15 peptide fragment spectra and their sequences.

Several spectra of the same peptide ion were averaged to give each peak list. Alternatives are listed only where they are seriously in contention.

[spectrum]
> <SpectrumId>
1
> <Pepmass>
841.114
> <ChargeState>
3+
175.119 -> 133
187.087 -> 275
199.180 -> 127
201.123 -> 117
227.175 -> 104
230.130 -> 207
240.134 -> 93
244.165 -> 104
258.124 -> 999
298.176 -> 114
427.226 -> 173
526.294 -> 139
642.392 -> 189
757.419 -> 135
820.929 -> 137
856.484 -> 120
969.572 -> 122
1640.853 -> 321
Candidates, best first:
1) AWVPVTQVPN[+0.9840]C[+57.0215]WLLVDGVNKPK, 90%
Calculated mass: 2520.3199 Da | Matched intensity: 77% | Bonds covered: 7 of 21 | Taxon: Escherichia coli
Fragment assignments: 244.165 -> y2+ | 642.392 -> y6+ | 757.419 -> y7+ | 856.484 -> y8+ | 969.572 -> y9+ | 1640.853 -> y14+ | 820.929 -> y14++ | 258.124 -> b2+ | 230.130 -> a2+ | 199.180 -> int. LL-CO | 201.123 -> int. VT | 227.175 -> int. LL | 298.176 -> int. PVT

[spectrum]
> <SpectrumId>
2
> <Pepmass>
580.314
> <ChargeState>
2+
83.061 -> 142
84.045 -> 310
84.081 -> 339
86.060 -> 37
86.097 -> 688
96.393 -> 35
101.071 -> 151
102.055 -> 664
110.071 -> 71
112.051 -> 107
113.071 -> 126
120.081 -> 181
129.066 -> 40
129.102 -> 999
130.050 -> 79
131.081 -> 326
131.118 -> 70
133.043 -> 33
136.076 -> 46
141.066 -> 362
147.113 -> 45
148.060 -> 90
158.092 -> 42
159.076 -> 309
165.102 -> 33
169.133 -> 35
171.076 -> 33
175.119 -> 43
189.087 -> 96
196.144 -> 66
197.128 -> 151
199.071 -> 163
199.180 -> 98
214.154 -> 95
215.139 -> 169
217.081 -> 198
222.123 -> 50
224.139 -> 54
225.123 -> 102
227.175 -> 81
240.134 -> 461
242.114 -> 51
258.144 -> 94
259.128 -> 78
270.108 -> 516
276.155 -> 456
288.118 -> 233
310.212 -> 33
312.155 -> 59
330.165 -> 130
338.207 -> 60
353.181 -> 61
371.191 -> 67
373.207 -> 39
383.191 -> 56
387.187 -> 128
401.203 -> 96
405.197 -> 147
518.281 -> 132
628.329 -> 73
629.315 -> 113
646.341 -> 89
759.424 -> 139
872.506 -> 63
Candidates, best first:
1) ASELLQIEKE, 99%
Calculated mass: 1158.6132 Da | Matched intensity: 66% | Bonds covered: 8 of 9
Fragment assignments: 148.060 -> y1+ | 276.155 -> y2+ | 405.197 -> y3+ | 518.281 -> y4+ | 646.341 -> y5+ | 759.424 -> y6+ | 872.506 -> y7+ | 159.076 -> b2+ | 288.118 -> b3+ | 401.203 -> b4+ | 130.050 -> y1-H2O+ | 258.144 -> y2-H2O+ | 259.128 -> y2-NH3+ | 387.187 -> y3-H2O+ | 628.329 -> y5-H2O+ | 629.315 -> y5-NH3+ | 141.066 -> b2-H2O+ | 270.108 -> b3-H2O+ | 383.191 -> b4-H2O+ | 131.081 -> a2+ | 373.207 -> a4+ | 189.087 -> int. SE-CO | 199.071 -> int. SE-H2O | 199.180 -> int. LL-CO | 217.081 -> int. SE | 227.175 -> int. LL | 312.155 -> int. SEL-H2O | 330.165 -> int. SEL | 353.181 -> int. QIE-H2O | 371.191 -> int. QIE | 84.045 -> imm. E-H2O | 84.081 -> imm. K-NH3 | 86.097 -> imm. L/I | 101.071 -> imm. Q | 102.055 -> imm. E

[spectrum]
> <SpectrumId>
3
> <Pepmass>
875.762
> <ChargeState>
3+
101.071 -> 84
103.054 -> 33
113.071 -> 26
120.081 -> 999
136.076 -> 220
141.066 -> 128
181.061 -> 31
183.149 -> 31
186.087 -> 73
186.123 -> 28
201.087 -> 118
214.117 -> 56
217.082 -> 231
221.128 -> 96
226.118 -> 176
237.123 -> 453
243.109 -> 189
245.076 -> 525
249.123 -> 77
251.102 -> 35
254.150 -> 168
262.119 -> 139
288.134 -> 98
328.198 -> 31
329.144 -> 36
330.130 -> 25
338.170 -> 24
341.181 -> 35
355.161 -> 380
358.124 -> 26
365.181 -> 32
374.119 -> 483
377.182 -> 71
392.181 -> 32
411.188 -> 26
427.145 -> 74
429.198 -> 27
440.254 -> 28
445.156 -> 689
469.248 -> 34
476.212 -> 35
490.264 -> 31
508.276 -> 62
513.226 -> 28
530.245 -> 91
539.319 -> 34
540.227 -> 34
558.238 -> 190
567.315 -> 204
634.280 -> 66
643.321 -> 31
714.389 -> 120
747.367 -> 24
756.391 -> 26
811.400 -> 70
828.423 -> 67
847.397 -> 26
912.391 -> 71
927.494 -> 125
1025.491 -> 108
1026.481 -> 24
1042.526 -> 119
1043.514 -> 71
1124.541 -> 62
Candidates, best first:
1) DEEALPQELVFNVDYLGGQIGTFA, 90%
Calculated mass: 2624.2646 Da | Matched intensity: 79% | Bonds covered: 9 of 23
Fragment assignments: 237.123 -> y2+ | 338.170 -> y3+ | 508.276 -> y5+ | 245.076 -> b2+ | 374.119 -> b3+ | 445.156 -> b4+ | 558.238 -> b5+ | 912.391 -> b8+ | 1124.541 -> b10+ | 377.182 -> y4-H2O+ | 490.264 -> y5-H2O+ | 427.145 -> b4-H2O+ | 540.227 -> b5-H2O+ | 217.082 -> a2+ | 530.245 -> a5+ | 186.087 -> int. GQ | 186.123 -> int. NV-CO | 201.087 -> int. EA | 214.117 -> int. NV | 221.128 -> int. TF-CO | 226.118 -> int. PQ | 243.109 -> int. GGQ | 249.123 -> int. TF | 262.119 -> int. FN | 329.144 -> int. NVD | 330.130 -> int. EEA | 355.161 -> int. PQE | 392.181 -> int. DYL | 476.212 -> int. FNVD | 567.315 -> int. PQELV | 714.389 -> int. PQELVF | 101.071 -> imm. Q | 120.081 -> imm. F | 136.076 -> imm. Y

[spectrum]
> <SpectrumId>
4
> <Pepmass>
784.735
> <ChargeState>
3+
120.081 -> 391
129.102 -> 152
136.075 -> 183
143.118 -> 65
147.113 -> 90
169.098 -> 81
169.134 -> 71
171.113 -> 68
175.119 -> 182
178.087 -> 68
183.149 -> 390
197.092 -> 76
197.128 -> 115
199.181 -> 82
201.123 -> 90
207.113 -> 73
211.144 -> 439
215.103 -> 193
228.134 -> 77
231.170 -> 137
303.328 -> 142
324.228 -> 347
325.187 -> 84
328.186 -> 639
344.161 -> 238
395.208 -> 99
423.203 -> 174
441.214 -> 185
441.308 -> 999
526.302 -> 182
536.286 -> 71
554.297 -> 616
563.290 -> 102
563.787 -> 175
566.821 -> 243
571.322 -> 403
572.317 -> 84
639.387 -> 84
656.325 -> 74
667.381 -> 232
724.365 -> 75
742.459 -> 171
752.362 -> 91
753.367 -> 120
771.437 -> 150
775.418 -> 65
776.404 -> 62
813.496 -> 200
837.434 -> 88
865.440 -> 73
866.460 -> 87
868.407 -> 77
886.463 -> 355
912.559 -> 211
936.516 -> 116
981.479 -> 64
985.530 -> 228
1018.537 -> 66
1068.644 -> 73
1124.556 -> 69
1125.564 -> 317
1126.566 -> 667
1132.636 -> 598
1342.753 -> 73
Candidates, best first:
1) C[+57.0215]KGFLFDLDGTLVDSLPAVER, 90%
Calculated mass: 2351.1831 Da | Matched intensity: 29% | Bonds covered: 8 of 20 | Taxon: Escherichia coli
Fragment assignments: 175.119 -> y1+ | 571.322 -> y5+ | 771.437 -> y7+ | 886.463 -> y8+ | 985.530 -> y9+ | 753.367 -> b6+ | 868.407 -> b7+ | 981.479 -> b8+ | 554.297 -> y5-NH3+ | 667.381 -> y6-NH3+ | 865.440 -> y16-NH3++ | 328.186 -> int. LVD | 120.081 -> imm. F | 572.317 -> y5+ M+1

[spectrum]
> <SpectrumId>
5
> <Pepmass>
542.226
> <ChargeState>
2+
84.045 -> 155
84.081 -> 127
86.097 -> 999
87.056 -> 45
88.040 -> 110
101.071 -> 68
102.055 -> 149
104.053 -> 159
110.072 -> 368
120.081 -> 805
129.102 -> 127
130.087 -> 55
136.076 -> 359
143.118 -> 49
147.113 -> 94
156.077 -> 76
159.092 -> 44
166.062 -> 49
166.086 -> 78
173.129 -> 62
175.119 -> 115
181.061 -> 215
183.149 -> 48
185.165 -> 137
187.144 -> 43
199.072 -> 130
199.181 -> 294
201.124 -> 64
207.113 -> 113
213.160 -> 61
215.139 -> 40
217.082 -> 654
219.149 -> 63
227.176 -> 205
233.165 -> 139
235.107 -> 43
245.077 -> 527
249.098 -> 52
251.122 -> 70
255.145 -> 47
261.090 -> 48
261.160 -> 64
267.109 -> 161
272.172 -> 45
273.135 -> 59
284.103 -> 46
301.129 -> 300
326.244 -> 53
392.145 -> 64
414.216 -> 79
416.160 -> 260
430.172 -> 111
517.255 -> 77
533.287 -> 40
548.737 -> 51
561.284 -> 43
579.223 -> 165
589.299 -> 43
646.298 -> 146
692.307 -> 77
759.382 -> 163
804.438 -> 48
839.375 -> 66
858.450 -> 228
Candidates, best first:
1) DEFIYHEM, 99%
Calculated mass: 1082.4379 Da | Matched intensity: 63% | Bonds covered: 4 of 7 | Taxon: Escherichia coli
Fragment assignments: 416.160 -> y3+ | 579.223 -> y4+ | 692.307 -> y5+ | 839.375 -> y6+ | 245.077 -> b2+ | 392.145 -> b3+ | 261.090 -> y2-H2O+ | 88.040 -> a1+ | 217.082 -> a2+ | 233.165 -> int. FI-CO | 249.098 -> int. HE-H2O | 261.160 -> int. FI | 267.109 -> int. HE | 273.135 -> int. YH-CO | 301.129 -> int. YH | 414.216 -> int. IYH | 430.172 -> int. YHE | 561.284 -> int. FIYH | 84.045 -> imm. E-H2O | 86.097 -> imm. L/I | 102.055 -> imm. E | 104.053 -> imm. M | 110.072 -> imm. H | 120.081 -> imm. F | 136.076 -> imm. Y

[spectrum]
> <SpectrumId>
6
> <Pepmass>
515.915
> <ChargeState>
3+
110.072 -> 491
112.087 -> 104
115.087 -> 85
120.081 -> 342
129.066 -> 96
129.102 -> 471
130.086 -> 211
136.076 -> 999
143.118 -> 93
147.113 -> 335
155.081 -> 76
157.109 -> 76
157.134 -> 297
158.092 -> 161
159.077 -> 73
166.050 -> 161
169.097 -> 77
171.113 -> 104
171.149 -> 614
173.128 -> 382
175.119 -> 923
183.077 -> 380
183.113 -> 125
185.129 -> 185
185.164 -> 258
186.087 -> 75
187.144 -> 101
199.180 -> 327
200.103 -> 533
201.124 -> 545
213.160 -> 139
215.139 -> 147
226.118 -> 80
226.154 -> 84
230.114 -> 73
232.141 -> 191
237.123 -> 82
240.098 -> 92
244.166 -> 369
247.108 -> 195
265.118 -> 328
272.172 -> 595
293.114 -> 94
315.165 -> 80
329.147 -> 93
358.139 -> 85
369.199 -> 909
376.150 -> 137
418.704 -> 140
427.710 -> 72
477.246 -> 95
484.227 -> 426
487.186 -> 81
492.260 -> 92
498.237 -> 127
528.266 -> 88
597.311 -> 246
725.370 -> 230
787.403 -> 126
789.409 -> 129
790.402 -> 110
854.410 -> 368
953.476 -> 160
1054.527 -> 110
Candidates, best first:
1) AQEYTVEQLN[+0.9840]HGR, 99%
Calculated mass: 1544.7219 Da | Matched intensity: 56% | Bonds covered: 11 of 12 | Taxon: Escherichia coli
Fragment assignments: 175.119 -> y1+ | 232.141 -> y2+ | 369.199 -> y3+ | 484.227 -> y4+ | 597.311 -> y5+ | 725.370 -> y6+ | 854.410 -> y7+ | 427.710 -> y7++ | 953.476 -> y8+ | 477.246 -> y8++ | 1054.527 -> y9+ | 200.103 -> b2+ | 329.147 -> b3+ | 157.109 -> y1-H2O+ | 158.092 -> y1-NH3+ | 418.704 -> y7-H2O++ | 183.077 -> b2-NH3+ | 173.128 -> int. TV-CO | 183.113 -> int. TV-H2O | 201.124 -> int. TV | 237.123 -> int. YT-CO | 247.108 -> int. YT-H2O | 265.118 -> int. YT | 293.114 -> int. EY | 110.072 -> imm. H | 112.087 -> imm. R-NH3 | 136.076 -> imm. Y

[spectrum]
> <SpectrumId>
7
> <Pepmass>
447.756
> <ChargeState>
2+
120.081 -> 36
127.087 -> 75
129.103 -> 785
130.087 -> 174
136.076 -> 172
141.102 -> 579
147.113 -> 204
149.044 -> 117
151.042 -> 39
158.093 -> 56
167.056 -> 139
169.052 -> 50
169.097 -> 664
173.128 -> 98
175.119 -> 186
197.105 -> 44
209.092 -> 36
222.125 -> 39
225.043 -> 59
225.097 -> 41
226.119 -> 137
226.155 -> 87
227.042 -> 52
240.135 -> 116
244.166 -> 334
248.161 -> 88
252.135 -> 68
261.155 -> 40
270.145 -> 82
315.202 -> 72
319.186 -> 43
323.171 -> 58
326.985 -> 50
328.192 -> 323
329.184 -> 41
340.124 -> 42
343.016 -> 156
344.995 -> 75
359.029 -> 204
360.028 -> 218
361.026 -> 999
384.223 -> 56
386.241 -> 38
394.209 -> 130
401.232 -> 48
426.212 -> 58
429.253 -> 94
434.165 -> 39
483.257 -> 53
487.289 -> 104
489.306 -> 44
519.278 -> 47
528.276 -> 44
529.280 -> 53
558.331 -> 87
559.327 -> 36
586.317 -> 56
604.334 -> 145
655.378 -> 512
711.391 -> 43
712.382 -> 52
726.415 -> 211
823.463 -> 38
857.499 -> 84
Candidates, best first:
1) APAPATAAPK, 99%
Calculated mass: 893.4971 Da | Matched intensity: 49% | Bonds covered: 8 of 9
Fragment assignments: 147.113 -> y1+ | 244.166 -> y2+ | 315.202 -> y3+ | 386.241 -> y4+ | 487.289 -> y5+ | 655.378 -> y7+ | 328.192 -> y7++ | 726.415 -> y8+ | 823.463 -> y9+ | 169.097 -> b2+ | 240.135 -> b3+ | 129.103 -> y1-H2O+ | 130.087 -> y1-NH3+ | 226.155 -> y2-H2O+ | 222.125 -> b3-H2O+ | 141.102 -> a2+ | 252.135 -> int. PAT-H2O | 270.145 -> int. PAT

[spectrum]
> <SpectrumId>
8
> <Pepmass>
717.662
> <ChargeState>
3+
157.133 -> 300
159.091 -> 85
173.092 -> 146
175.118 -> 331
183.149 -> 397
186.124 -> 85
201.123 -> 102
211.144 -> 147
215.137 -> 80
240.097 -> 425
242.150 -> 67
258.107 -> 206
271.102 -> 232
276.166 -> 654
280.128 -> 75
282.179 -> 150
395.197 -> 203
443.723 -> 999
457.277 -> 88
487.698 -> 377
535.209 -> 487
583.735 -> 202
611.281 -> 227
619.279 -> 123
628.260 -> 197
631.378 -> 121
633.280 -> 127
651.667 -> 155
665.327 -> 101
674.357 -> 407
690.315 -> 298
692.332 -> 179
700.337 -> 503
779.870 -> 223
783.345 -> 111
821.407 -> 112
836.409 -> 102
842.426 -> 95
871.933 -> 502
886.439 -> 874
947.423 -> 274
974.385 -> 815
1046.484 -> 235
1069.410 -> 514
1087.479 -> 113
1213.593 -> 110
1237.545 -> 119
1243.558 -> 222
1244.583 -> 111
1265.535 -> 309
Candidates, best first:
1) C[+39.9949]HPLHPGGDDPVPPGPFDTR, 90%
Calculated mass: 2149.9640 Da | Matched intensity: 40% | Bonds covered: 8 of 19 | Taxon: Escherichia coli
Fragment assignments: 175.118 -> y1+ | 276.166 -> y2+ | 692.332 -> y6+ | 395.197 -> y7++ | 886.439 -> y8+ | 443.723 -> y8++ | 628.260 -> b5+ | 1069.410 -> b10+ | 535.209 -> b10++ | 583.735 -> b11++ | 1265.535 -> b12+ | 1237.545 -> a12+ | 611.281 -> int. PPGPFD

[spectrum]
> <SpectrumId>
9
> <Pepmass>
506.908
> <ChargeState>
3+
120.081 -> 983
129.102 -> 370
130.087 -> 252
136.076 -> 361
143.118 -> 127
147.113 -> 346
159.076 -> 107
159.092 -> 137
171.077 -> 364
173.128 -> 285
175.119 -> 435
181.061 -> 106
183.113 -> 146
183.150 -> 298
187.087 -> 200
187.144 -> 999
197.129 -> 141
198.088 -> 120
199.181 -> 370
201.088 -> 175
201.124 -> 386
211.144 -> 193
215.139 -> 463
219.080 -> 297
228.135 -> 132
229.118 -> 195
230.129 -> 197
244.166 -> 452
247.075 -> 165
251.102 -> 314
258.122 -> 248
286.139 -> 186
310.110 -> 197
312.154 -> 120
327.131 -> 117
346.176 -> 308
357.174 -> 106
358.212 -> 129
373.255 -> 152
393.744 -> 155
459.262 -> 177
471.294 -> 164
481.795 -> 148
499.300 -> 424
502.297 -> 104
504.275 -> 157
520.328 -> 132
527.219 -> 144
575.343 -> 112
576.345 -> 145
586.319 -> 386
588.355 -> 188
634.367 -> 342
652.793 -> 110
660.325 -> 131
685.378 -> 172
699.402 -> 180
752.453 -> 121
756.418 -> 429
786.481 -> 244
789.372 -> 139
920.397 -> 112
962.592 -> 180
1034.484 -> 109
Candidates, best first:
1) DAVAELMENEEIR, 90%
Calculated mass: 1517.7032 Da | Matched intensity: 8% | Bonds covered: 6 of 12 | Taxon: Escherichia coli
Fragment assignments: 175.119 -> y1+ | 660.325 -> y5+ | 789.372 -> y6+ | 920.397 -> y7+ | 286.139 -> b3+ | 357.174 -> b4+ | 159.076 -> a2+

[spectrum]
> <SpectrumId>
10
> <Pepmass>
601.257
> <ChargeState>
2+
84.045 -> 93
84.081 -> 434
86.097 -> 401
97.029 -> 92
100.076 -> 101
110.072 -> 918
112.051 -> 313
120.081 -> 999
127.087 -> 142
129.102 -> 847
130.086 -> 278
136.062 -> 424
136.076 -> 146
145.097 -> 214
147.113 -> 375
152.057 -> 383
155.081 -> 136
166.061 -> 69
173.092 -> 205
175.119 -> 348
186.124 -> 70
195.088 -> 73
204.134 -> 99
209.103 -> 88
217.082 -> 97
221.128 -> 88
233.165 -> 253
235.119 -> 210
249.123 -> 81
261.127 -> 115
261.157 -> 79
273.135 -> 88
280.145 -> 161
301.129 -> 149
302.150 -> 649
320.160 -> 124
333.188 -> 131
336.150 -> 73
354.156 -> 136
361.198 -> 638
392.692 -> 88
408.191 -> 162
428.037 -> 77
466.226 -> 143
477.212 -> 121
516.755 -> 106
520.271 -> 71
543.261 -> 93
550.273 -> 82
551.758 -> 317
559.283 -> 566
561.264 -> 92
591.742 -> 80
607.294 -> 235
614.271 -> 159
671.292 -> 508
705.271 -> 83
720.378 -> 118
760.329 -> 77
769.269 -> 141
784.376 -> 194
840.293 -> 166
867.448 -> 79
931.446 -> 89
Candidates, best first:
1) ATFIGH[+79.9663]SM[+15.9949]GGK, 99%
Calculated mass: 1200.4999 Da | Matched intensity: 45% | Bonds covered: 7 of 10 | Taxon: Escherichia coli
Fragment assignments: 147.113 -> y1+ | 204.134 -> y2+ | 261.157 -> y3+ | 408.191 -> y4+ | 769.269 -> y7+ | 173.092 -> b2+ | 320.160 -> b3+ | 129.102 -> y1-H2O+ | 130.086 -> y1-NH3+ | 186.124 -> y2-H2O+ | 477.212 -> y5-H2O+ | 705.271 -> y7-CH4SO+ | 155.081 -> b2-H2O+ | 302.150 -> b3-H2O+ | 145.097 -> a2+ | 84.081 -> imm. K-NH3 | 86.097 -> imm. L/I | 110.072 -> imm. H | 120.081 -> imm. F

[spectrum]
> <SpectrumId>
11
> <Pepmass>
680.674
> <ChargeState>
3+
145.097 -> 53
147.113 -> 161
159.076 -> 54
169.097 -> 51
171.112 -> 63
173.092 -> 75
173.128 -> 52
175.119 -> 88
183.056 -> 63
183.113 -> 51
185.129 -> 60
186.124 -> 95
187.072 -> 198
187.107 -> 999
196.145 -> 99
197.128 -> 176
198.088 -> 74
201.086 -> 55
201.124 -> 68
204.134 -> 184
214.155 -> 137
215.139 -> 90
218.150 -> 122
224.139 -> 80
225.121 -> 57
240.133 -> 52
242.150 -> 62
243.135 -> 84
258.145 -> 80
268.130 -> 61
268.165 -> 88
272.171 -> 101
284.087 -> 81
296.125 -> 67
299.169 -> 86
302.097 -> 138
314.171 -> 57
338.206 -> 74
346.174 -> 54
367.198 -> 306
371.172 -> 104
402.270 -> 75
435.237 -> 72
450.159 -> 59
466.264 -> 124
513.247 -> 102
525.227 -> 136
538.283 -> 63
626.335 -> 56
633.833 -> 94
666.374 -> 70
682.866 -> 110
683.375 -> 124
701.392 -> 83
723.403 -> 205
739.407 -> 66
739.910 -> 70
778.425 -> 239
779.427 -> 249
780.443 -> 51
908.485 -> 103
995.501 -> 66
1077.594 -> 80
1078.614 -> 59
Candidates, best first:
1) ATLGGMINTDASGQGSLVYGK, 90%
Calculated mass: 2038.9994 Da | Matched intensity: 41% | Bonds covered: 9 of 20 | Taxon: Escherichia coli
Fragment assignments: 147.113 -> y1+ | 204.134 -> y2+ | 367.198 -> y3+ | 466.264 -> y4+ | 666.374 -> y6+ | 723.403 -> y7+ | 908.485 -> y9+ | 995.501 -> y10+ | 173.092 -> b2+ | 186.124 -> y2-H2O+ | 187.107 -> y2-NH3+ | 225.121 -> y4-NH3++ | 268.165 -> b3-H2O+ | 513.247 -> b6-H2O+ | 626.335 -> b7-H2O+ | 145.097 -> a2+ | 240.133 -> int. GSL-H2O | 258.145 -> int. GSL

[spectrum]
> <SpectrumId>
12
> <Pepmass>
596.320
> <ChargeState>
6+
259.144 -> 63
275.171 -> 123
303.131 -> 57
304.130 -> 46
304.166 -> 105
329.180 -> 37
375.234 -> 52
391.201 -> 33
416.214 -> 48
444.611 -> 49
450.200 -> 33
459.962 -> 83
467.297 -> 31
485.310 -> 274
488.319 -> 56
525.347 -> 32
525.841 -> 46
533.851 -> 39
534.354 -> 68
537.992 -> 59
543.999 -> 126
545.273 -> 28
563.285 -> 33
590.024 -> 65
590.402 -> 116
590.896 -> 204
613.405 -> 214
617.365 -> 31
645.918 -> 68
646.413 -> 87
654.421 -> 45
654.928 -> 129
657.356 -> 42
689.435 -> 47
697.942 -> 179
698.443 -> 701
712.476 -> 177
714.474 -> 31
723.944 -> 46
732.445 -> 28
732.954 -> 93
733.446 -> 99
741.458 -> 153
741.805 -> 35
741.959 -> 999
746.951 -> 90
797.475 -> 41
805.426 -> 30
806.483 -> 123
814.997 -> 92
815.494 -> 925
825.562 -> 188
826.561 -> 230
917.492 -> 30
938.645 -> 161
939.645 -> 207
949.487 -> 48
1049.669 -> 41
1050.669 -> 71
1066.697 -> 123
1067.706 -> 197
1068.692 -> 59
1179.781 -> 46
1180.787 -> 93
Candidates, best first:
1) APESNLEVSYQNYHRGVFSSQLQLLVKPIAGK, 90%
Calculated mass: 3571.8787 Da | Matched intensity: 36% | Bonds covered: 12 of 31 | Taxon: Escherichia coli
Fragment assignments: 275.171 -> y3+ | 485.310 -> y5+ | 613.405 -> y6+ | 712.476 -> y7+ | 825.562 -> y8+ | 938.645 -> y9+ | 1066.697 -> y10+ | 533.851 -> y10++ | 1179.781 -> y11+ | 590.402 -> y11++ | 654.421 -> y12++ | 697.942 -> y13++ | 741.458 -> y14++ | 814.997 -> y15++ | 1049.669 -> y10-NH3+ | 525.347 -> y10-NH3++ | 645.918 -> y12-NH3++ | 689.435 -> y13-NH3++ | 732.445 -> y14-H2O++ | 732.954 -> y14-NH3++ | 806.483 -> y15-NH3++ | 303.131 -> int. SSQ | 304.166 -> int. GVF | 329.180 -> int. SQL | 391.201 -> int. GVFS | 416.214 -> int. SSQL | 450.200 -> int. FSSQ | 646.413 -> y12-NH3++ M+1 | 733.446 -> y14-NH3++ M+1

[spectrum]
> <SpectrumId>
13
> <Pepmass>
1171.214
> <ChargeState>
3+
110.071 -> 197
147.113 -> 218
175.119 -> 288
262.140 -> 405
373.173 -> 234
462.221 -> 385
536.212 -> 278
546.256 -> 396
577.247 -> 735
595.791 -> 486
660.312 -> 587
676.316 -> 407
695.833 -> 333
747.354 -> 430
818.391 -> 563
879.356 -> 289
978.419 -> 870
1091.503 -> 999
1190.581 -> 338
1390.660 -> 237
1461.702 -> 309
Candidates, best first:
1) DDPAHIN[+0.9840]DVIVEAAISTILDC[+57.0215]EDSVAAVDAEDK, 90%
Calculated mass: 3510.6196 Da | Matched intensity: 97% | Bonds covered: 15 of 32 | Taxon: Escherichia coli
Fragment assignments: 147.113 -> y1+ | 262.140 -> y2+ | 462.221 -> y4+ | 577.247 -> y5+ | 676.316 -> y6+ | 747.354 -> y7+ | 818.391 -> y8+ | 536.212 -> b5+ | 879.356 -> b8+ | 978.419 -> b9+ | 1091.503 -> b10+ | 546.256 -> b10++ | 1190.581 -> b11+ | 595.791 -> b11++ | 660.312 -> b12++ | 1390.660 -> b13+ | 695.833 -> b13++ | 1461.702 -> b14+ | 373.173 -> y3-H2O+ | 110.071 -> imm. H

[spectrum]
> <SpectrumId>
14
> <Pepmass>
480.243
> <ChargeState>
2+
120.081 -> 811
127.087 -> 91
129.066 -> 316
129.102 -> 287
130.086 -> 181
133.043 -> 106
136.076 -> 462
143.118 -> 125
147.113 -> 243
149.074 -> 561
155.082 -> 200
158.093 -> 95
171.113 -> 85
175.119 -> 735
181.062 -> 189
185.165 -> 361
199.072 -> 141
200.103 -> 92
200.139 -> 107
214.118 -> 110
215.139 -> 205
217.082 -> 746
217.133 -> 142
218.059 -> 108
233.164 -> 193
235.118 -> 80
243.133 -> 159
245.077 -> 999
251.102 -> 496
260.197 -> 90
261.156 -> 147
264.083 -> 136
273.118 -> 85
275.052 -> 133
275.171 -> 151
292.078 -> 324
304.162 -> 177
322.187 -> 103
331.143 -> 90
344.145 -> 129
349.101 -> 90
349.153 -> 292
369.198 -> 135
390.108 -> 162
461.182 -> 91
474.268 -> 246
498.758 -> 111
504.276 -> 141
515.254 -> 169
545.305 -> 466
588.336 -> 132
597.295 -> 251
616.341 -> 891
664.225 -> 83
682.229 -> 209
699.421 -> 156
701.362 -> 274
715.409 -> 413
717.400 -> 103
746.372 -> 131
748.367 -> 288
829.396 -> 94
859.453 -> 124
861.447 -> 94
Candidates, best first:
1) DEVAAALDR, 99%
Calculated mass: 958.4720 Da | Matched intensity: 32% | Bonds covered: 5 of 8 | Taxon: Escherichia coli
Fragment assignments: 175.119 -> y1+ | 474.268 -> y4+ | 545.305 -> y5+ | 616.341 -> y6+ | 715.409 -> y7+ | 245.077 -> b2+ | 344.145 -> b3+ | 158.093 -> y1-NH3+ | 273.118 -> y2-NH3+ | 217.082 -> a2+ | 214.118 -> int. AAA

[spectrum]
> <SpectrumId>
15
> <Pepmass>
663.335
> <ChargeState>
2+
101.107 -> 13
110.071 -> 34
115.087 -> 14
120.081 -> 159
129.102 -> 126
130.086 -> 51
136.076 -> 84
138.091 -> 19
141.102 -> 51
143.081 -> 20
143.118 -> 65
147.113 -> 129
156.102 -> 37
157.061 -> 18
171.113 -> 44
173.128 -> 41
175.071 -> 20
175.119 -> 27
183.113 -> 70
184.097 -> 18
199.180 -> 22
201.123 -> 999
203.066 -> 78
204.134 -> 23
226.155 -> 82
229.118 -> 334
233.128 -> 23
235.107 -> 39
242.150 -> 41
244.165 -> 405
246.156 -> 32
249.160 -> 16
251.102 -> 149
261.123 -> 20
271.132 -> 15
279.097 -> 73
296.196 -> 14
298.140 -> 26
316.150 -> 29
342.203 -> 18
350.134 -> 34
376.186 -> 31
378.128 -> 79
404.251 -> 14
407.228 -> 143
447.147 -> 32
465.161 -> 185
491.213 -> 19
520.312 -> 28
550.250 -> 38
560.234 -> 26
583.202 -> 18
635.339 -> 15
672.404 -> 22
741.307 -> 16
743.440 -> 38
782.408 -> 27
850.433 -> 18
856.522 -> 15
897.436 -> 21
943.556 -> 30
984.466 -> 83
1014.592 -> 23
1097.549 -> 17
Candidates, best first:
1) DLISDFDIYPK, 99%
Calculated mass: 1324.6551 Da | Matched intensity: 74% | Bonds covered: 9 of 10
Fragment assignments: 147.113 -> y1+ | 244.165 -> y2+ | 407.228 -> y3+ | 520.312 -> y4+ | 635.339 -> y5+ | 782.408 -> y6+ | 897.436 -> y7+ | 984.466 -> y8+ | 1097.549 -> y9+ | 229.118 -> b2+ | 342.203 -> b3+ | 129.102 -> y1-H2O+ | 130.086 -> y1-NH3+ | 226.155 -> y2-H2O+ | 201.123 -> a2+ | 175.071 -> int. SD-CO | 203.066 -> int. SD | 233.128 -> int. YP-CO | 261.123 -> int. YP | 298.140 -> int. ISD-H2O | 316.150 -> int. ISD | 350.134 -> int. SDF | 376.186 -> int. FDI | 378.128 -> int. DFD | 465.161 -> int. SDFD | 491.213 -> int. DFDI | 101.107 -> imm. K | 120.081 -> imm. F | 136.076 -> imm. Y

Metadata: The biological material was derived from Escherichia coli. Ion dissociation was performed by HCD.